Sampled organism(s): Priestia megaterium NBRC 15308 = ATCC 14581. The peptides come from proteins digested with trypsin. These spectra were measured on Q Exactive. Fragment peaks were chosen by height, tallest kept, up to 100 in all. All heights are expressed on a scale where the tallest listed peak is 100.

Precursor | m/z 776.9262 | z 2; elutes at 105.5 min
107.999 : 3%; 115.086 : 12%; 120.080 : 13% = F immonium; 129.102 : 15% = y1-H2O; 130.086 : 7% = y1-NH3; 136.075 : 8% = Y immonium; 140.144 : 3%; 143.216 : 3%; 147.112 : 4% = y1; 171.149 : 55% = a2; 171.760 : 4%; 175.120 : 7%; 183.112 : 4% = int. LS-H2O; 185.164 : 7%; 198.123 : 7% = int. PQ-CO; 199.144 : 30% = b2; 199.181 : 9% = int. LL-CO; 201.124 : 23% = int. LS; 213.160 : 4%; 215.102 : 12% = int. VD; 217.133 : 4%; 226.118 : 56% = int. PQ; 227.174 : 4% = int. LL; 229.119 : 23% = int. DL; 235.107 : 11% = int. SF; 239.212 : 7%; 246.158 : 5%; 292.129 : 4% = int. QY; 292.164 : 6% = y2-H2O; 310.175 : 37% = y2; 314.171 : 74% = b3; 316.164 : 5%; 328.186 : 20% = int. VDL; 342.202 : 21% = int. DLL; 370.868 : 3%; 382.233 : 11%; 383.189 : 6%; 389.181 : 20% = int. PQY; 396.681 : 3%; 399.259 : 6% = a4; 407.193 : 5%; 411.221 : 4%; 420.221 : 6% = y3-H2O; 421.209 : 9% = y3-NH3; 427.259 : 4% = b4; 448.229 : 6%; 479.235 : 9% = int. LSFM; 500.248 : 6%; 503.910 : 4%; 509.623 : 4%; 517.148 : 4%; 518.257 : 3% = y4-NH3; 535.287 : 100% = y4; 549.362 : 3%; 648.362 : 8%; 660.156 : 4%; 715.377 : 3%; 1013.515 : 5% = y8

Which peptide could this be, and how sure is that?
VVDLLSFMLPQYK (confident, 99%)